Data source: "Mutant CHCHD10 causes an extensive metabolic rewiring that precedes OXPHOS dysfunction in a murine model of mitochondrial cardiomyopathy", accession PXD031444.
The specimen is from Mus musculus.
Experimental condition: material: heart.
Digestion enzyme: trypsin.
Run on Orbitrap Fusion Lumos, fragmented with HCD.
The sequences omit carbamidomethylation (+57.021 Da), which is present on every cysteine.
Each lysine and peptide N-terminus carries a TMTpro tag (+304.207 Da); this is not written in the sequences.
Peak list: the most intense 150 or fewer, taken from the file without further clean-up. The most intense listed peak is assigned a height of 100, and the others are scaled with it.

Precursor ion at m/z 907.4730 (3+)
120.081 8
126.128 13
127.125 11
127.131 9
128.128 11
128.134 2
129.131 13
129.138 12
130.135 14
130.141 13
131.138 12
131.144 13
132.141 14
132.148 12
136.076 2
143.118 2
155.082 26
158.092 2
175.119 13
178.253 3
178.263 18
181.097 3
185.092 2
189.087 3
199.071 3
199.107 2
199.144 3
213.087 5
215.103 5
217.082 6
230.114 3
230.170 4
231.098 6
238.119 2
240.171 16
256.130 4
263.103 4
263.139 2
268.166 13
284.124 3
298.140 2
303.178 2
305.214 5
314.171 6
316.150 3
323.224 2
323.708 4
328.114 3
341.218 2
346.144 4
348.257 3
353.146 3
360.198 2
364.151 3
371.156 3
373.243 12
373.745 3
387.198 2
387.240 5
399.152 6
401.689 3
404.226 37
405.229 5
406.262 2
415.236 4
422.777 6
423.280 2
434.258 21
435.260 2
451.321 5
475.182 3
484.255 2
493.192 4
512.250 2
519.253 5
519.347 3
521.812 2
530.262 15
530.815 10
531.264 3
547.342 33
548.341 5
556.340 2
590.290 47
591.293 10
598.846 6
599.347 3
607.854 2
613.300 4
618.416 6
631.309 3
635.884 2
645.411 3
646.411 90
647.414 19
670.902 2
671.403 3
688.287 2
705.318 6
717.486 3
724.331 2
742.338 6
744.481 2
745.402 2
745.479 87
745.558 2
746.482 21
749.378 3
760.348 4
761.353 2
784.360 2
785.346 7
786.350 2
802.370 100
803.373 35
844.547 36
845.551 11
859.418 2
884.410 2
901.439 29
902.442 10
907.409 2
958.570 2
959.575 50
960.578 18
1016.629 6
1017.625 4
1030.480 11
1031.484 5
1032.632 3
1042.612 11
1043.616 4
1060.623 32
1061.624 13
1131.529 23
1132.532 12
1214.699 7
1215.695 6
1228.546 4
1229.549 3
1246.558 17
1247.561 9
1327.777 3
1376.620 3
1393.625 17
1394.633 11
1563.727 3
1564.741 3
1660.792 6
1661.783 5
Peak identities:
175.12	y1 +R
303.18	y2 +Q
404.23	y3 +T
519.25	y4 +D
590.29	y5 +A
705.32	y6 +D
802.37	y7 +P
401.69	y7(2+)
901.44	y8 +V
1030.48	y9 +E
1131.53	y10 +T
1246.56	y11 +D
1393.63	y12 +F
1563.73	y14 +GI
1660.79	y15 +P
434.26	b1 +E
547.34	b2 +L
646.41	b3 +V
745.48	b4 +V
844.55	b5 +V
959.58	b6 +D
1060.62	b7 +T
1214.70	b9 +PG
1327.78	b10 +I
158.09	y1-17
387.20	y3-17
688.29	y6-17
784.36	y7-18
785.35	y7-17
884.41	y8-17
1228.55	y11-18
1042.61	b7-18
406.26	a1
519.35	a2
618.42	a3
717.49	a4
1032.63	a7
155.08	internal PG
181.10	internal TP-18
185.09	internal PD-28
189.09	internal DT-28
199.07	internal DT-18
199.11	internal TP
199.14	internal VV
213.09	internal PD
215.10	internal VD
217.08	internal DT
230.11	internal TQ
231.10	internal TE
238.12	internal TPG-18
256.13	internal TPG
263.10	internal FD
268.17	internal PGI
284.12	internal PDA
298.14	internal VDT-18
314.17	internal VVD
316.15	internal VDT
364.15	internal FDT
371.16	internal DTPG
399.15	internal PDAD
415.24	internal PGIF
493.19	internal FDTE
530.26	internal PGIFD
631.31	internal PGIFDT
120.08	imm. F
305.21	whole tag
126.13	reporter
127.13	reporter
127.13	reporter
128.13	reporter
128.13	reporter
129.13	reporter
129.14	reporter
130.14	reporter
130.14	reporter
131.14	reporter
131.14	reporter
132.14	reporter
132.15	reporter
405.23	y3 13C
435.26	b1 13C
531.26	internal PGIFD 13C
548.34	b2 13C
591.29	y5 13C
647.41	b3 13C
746.48	b4 13C
786.35	y7-17 13C
803.37	y7 13C
845.55	b5 13C
902.44	y8 13C
960.58	b6 13C
1031.48	y9 13C
1043.62	b7-18 13C
1061.62	b7 13C
1132.53	y10 13C
1215.70	b9 13C
1229.55	y11-18 13C
1247.56	y11 13C
1394.63	y12 13C
1564.74	y14 13C
1661.78	y15 13C
Peptide call: ELVVVDTPGIFDTEVPDADTQR, 0.99
Mods: only the fixed ones
Monoisotopic mass: 2719.3877 Da
Mass error: +3.5 ppm
Protein match: GTPase IMAP family member 4 (Gimap4, Q99JY3)
Taxon: Mus musculus
Measured neutral mass: 2719.397 Da
Order not fixed by the main ion series: none